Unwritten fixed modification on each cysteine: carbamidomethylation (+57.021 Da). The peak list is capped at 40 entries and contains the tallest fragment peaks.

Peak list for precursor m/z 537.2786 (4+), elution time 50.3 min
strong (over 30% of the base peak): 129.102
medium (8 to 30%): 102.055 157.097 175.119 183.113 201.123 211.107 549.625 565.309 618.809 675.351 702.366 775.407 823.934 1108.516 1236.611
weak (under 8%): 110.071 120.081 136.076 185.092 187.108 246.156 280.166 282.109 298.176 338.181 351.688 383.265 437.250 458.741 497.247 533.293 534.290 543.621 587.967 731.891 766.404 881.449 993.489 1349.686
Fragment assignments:
102.06  imm. E
110.07  imm. H
129.10  a2
136.08  imm. Y
157.10  b2
175.12  y1
183.11  internal SL-H2O
185.09  internal PS
201.12  internal SL
280.17  internal PSL-H2O
298.18  internal PSL
338.18  y2
351.69  y5(2+)
437.25  y3
497.25  y7(2+)
549.63  y13(3+)
565.31  y4
587.97  y14(3+)
618.81  y9(2+)
675.35  y10(2+)
702.37  y5
731.89  y11(2+)
766.40  y12-H2O(2+)
775.41  y12(2+)
823.93  y13(2+)
881.45  y14(2+)
993.49  y7
1108.52  y8
1236.61  y9
1349.69  y10
Peptide call: GVEVDPSLIKDTW[Trp->Kynurenin]HQVYR
Estimated probability: 0.90
Mods: oxidation to kynurenine on W13
Molecular formula: C96H148N26O30
Calculated mass: 2145.0855 Da
Precursor mass error: -0.1 ppm
Share of listed intensity explained: 89%
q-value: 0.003
Source protein: Dynamin-like GTPase OPA1, mitochondrial (OPA1, O60313)

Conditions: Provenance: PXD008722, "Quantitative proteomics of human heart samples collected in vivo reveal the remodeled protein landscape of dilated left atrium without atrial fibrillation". The biological source of the sample is Homo sapiens. Recorded for this sample: material: right atrium biopsy; clinical group: mitral valve regurgitation; fraction: 4. Peptides were produced with trypsin as the protease. Data were collected with HCD fragmentation on Q Exactive.